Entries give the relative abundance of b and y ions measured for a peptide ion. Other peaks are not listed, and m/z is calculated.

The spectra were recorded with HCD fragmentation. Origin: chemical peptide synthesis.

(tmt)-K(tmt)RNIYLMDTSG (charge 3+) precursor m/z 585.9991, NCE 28
163.07=66 (y_2)
264.12=10 (y_3)
379.15=2 (y_4)
429.29=2 (b_3²⁺)
485.83=5 (b_4²⁺)
567.36=16 (b_5²⁺)
623.91=30 (b_6²⁺)
689.43=28 (b_7²⁺)
746.94=100 (b_8²⁺)
797.46=49 (b_9²⁺)
840.98=2 (b_10²⁺)

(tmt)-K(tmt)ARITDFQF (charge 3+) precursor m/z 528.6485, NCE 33
166.09=56 (y_1)
294.14=4 (y_2)
407.79=4 (b_3²⁺)
514.85=2 (b_5²⁺)
572.37=100 (b_6²⁺)
645.90=38 (b_7²⁺)
709.93=37 (b_8²⁺)

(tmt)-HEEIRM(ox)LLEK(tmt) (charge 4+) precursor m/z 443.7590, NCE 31
184.12=8 (b_1²⁺)
248.64=6 (b_2²⁺)
298.84=7 (b_5³⁺)
313.16=8 (b_3²⁺)
347.85=41 (b_6³⁺)
367.23=20 (b_1)
369.70=1 (b_4²⁺)
376.28=63 (y_1)
385.54=20 (b_7³⁺)
447.75=10 (b_5²⁺)
496.27=4 (b_2)
505.32=100 (y_2)
517.82=3 (y_6²⁺)
521.27=38 (b_6²⁺)
574.36=6 (y_7²⁺)
577.81=61 (b_7²⁺)
618.40=8 (y_3)
625.31=6 (b_3)
634.36=12 (b_8²⁺)
638.88=4 (y_8²⁺)
703.40=2 (y_9²⁺)
731.49=1 (y_4)

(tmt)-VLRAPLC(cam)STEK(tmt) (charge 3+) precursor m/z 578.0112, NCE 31
299.72=38 (b_3²⁺)
303.69=8 (y_3²⁺)
329.24=24 (b_1)
335.23=28 (b_4²⁺)
347.20=3 (y_4²⁺)
376.28=64 (y_1)
383.76=6 (b_5²⁺)
427.22=14 (y_5²⁺)
440.30=21 (b_6²⁺)
442.32=9 (b_2)
505.32=53 (y_2)
520.32=45 (b_7²⁺)
532.29=19 (y_7²⁺)
563.83=29 (b_8²⁺)
567.80=12 (y_8²⁺)
598.42=6 (b_3)
606.37=72 (y_3)
614.36=21 (b_9²⁺)
645.86=9 (y_9²⁺)
669.46=7 (b_4)
678.88=62 (b_10²⁺)
693.40=100 (y_4)
702.40=53 (y_10²⁺)
853.43=70 (y_5)
879.60=9 (b_6)
966.51=13 (y_6)
1039.63=3 (b_7)
1063.57=31 (y_7)
1134.60=10 (y_8)
1356.75=5 (b_10)

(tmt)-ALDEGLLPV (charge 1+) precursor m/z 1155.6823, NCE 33
215.14=4 (y_2)
301.21=10 (b_1)
328.22=1 (y_3)
414.29=9 (b_2)
529.32=33 (b_3)
658.36=17 (b_4)
715.38=40 (b_5)
828.47=100 (b_6)
941.55=82 (b_7)
1038.60=1 (b_8)

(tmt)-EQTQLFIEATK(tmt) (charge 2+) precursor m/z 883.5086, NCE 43
359.21=100 (b_1)
376.28=53 (y_1)
477.32=37 (y_2)
487.27=64 (b_2)
548.36=41 (y_3)
588.32=40 (b_3)
677.40=25 (y_4)
716.38=74 (b_4)
790.49=15 (y_5)
829.46=45 (b_5)
937.56=12 (y_6)
976.53=25 (b_6)
1050.64=6 (y_7)
1089.61=7 (b_7)
1178.70=2 (y_8)
1218.66=6 (b_8)
1279.75=2 (y_9)
1289.69=2 (b_9)

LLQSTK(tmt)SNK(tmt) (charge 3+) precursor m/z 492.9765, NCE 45
227.18=24 (b_2)
376.28=100 (y_1)
467.81=35 (y_4²⁺)
490.32=40 (y_2)
518.33=41 (y_5²⁺)
561.85=79 (y_6²⁺)
577.35=84 (y_3)
625.88=22 (y_7²⁺)
682.42=4 (y_8²⁺)

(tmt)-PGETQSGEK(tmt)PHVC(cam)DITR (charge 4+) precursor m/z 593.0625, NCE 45
175.12=100 (y_1)
276.17=10 (y_2)
384.24=48 (b_2)
389.25=57 (y_3)
450.72=5 (y_7²⁺)
499.25=6 (y_8²⁺)
504.28=15 (y_4)
513.29=94 (b_3)
614.33=36 (b_4)
664.31=45 (y_5)
677.88=8 (y_9²⁺)
686.88=23 (b_9²⁺)
742.39=24 (b_5)
763.38=37 (y_6)
770.91=8 (y_11²⁺)
814.42=9 (y_12²⁺)
829.43=6 (b_6)
886.45=8 (b_7)
900.44=22 (y_7)
997.49=40 (y_8)
1015.49=15 (b_8)

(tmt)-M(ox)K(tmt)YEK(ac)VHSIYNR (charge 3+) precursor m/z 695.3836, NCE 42
175.12=100 (y_1)
289.16=14 (y_2)
395.20=17 (y_6²⁺)
452.23=28 (y_3)
513.79=12 (b_4²⁺)
565.31=32 (y_4)
598.84=15 (b_5²⁺)
648.38=9 (b_6²⁺)
652.34=90 (y_5)
716.90=7 (b_7²⁺)
789.40=71 (y_6)
854.47=29 (y_11²⁺)
888.47=35 (y_7)
1058.57=26 (y_8)
1187.62=11 (y_9)
1350.68=13 (y_10)
1707.94=10 (y_11)

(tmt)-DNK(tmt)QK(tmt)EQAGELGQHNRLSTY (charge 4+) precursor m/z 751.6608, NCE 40
182.08=40 (y_1)
283.13=20 (y_2)
345.20=59 (b_1)
408.75=7 (b_3²⁺)
434.61=4 (b_5³⁺)
445.73=21 (y_7²⁺)
459.24=8 (b_2)
472.78=10 (b_4²⁺)
477.62=31 (b_6³⁺)
520.31=41 (b_7³⁺)
543.99=13 (b_8³⁺)
563.00=39 (b_9³⁺)
594.81=5 (y_10²⁺)
606.01=100 (b_10³⁺)
639.35=19 (y_5)
643.71=21 (b_11³⁺)
651.41=8 (b_5²⁺)
662.71=22 (b_12³⁺)
705.40=30 (b_13³⁺)
715.93=24 (b_6²⁺)
751.08=9 (b_14³⁺)
753.39=52 (y_6)
779.96=17 (b_7²⁺)
789.10=20 (b_15³⁺)
815.48=14 (b_8²⁺)
843.99=21 (b_9²⁺)
890.45=53 (y_7)
908.51=45 (b_10²⁺)
965.05=13 (b_11²⁺)
993.56=15 (b_12²⁺)
1018.51=11 (y_8)
1057.59=13 (b_13²⁺)
1075.53=50 (y_9)
1183.15=7 (b_15²⁺)
1188.61=15 (y_10)
1374.68=9 (y_12)
1445.71=9 (y_13)

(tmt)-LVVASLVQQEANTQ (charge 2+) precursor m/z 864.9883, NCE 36
147.08=56 (y_1)
248.12=42 (y_2)
343.25=41 (b_1)
362.17=5 (y_3)
442.32=61 (b_2)
541.39=54 (b_3)
612.43=62 (b_4)
699.46=100 (b_5)
812.54=94 (b_6)
911.61=92 (b_7)
1039.67=30 (b_8)
1167.73=9 (b_9)
1296.77=8 (b_10)
1367.81=2 (b_11)

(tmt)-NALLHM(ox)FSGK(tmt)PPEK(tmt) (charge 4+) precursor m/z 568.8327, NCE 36
301.69=3 (y_3²⁺)
344.21=5 (b_1)
350.22=13 (y_4²⁺)
376.28=17 (y_1)
389.74=46 (b_5²⁺)
415.25=21 (b_2)
463.26=11 (b_6²⁺)
505.32=5 (y_2)
525.30=5 (b_10³⁺)
528.33=61 (b_3)
528.84=5 (y_5²⁺)
544.64=7 (y_10³⁺)
557.36=21 (y_6²⁺)
580.31=1 (b_8²⁺)
582.33=1 (y_11³⁺)
600.87=39 (y_7²⁺)
602.37=16 (y_3)
641.42=100 (b_4)
674.41=69 (y_8²⁺)
699.42=53 (y_4)
747.92=13 (y_9²⁺)
778.48=7 (b_5)
787.45=2 (b_10²⁺)
816.45=1 (y_10²⁺)